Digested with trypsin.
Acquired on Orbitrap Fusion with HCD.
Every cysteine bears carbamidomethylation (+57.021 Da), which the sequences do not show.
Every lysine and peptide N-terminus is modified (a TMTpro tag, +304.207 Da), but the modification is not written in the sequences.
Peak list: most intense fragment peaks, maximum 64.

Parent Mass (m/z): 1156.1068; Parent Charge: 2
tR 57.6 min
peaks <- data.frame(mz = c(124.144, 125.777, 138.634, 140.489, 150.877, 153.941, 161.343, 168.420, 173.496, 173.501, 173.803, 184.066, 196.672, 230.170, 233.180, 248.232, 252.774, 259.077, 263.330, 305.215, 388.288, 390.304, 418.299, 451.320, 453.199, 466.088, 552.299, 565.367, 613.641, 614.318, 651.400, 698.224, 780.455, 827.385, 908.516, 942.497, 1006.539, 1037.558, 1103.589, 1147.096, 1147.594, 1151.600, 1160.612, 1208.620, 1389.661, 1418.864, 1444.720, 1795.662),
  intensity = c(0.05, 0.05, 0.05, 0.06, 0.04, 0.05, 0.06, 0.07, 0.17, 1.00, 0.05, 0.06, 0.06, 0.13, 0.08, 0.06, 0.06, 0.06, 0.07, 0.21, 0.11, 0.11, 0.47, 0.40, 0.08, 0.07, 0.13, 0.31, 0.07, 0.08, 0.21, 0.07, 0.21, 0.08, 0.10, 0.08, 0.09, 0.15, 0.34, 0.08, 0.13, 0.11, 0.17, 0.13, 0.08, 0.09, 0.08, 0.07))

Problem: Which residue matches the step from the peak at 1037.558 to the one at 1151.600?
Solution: Observed difference: 114.042. Matching residue: asparagine (N). Residue mass: 114.043.

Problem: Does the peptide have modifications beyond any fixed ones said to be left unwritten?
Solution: No modification to report.

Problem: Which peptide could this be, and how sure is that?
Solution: LFSQQENGPPEEAEK
Certainty: high, 99%

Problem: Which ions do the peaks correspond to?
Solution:
  418.299 b(1)
  451.320 y(1)
  1103.589 y(7)
  565.367 b(2)
  780.455 b(4)
  305.215 intact tag
  651.400 y(3)
  1160.612 y(8)
  1037.558 b(6)
  1147.594 precursor-NH3 2+
  552.299 y(7) 2+
  1208.620 b(8)
  390.304 a(1)
  1151.600 b(7)
  908.516 b(5)
  1006.539 y(6)
  1147.096 precursor-H2O 2+
  453.199 internal PPEE

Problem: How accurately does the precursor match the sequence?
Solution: With a calculated m/z of 1156.1067, the error comes to +0.1 ppm.